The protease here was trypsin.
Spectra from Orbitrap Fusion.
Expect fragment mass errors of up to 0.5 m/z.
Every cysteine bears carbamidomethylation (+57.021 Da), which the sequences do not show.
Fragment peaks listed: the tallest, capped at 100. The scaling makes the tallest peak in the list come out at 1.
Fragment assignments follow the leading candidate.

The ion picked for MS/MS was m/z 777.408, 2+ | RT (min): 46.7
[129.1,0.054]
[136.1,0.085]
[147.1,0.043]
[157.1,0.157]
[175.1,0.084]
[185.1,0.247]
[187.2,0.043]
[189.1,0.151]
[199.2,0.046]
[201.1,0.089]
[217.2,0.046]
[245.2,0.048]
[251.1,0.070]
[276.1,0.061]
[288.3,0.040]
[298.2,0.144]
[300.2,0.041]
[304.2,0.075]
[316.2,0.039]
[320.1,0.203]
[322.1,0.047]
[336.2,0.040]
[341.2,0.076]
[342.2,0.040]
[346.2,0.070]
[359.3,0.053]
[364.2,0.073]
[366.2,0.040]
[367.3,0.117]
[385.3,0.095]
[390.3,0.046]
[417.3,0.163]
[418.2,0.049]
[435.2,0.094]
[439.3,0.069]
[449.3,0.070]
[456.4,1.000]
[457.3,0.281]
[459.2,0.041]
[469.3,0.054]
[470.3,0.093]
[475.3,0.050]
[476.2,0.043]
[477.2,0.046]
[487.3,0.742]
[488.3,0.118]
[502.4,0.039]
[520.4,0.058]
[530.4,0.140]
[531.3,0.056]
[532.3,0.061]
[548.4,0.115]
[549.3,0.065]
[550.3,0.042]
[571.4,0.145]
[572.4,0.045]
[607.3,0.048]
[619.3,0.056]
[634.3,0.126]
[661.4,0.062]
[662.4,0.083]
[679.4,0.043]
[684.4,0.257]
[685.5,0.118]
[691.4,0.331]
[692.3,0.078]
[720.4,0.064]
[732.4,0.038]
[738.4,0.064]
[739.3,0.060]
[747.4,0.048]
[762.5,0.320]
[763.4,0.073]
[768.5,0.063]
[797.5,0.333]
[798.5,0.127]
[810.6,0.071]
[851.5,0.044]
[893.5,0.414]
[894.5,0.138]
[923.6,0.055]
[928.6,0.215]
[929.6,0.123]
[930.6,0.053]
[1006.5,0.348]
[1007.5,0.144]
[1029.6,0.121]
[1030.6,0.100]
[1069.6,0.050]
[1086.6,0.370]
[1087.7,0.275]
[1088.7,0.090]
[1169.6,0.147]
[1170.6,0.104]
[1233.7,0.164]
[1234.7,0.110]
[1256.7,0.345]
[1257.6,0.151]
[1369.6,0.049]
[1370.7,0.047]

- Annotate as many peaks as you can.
  147.1 is y1 +K, 276.1 is y2 +E, 390.3 is y3 +N, 487.3 is y4 +P, 634.3 is y5 +F, 691.4 is y6 +G, 762.5 is y7 +A, 893.5 is y8 +M, 1006.5 is y9 +I, 1169.6 is y10 +Y, 1256.7 is y11 +S, 1369.6 is y12 +I, 185.1 is b2 +AL, 298.2 is b3 +I, 385.3 is b4 +S, 548.4 is b5 +Y, 661.4 is b6 +I, 129.1 is y1-H2O, 469.3 is y4-H2O, 470.3 is y4-NH3, 367.3 is b4-H2O, 530.4 is b5-H2O, 157.1 is a2, 520.4 is a5, 768.5 is parent-H2O^2+, 136.1 is imm Y, 488.3 is y4 13C, 531.3 is b5-H2O 13C, 692.3 is y6 13C, 763.4 is y7 13C, 894.5 is y8 13C, 1007.5 is y9 13C, 1170.6 is y10 13C, 1257.6 is y11 13C, 1370.7 is y12 13C

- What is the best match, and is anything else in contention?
  ALISYIMAGFPNEK
Confidence: confident

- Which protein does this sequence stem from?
  Tryptophan synthase alpha chain (trpA, A9A2A1), residues 18 to 31.

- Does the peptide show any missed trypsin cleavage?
  Missed sites: 0.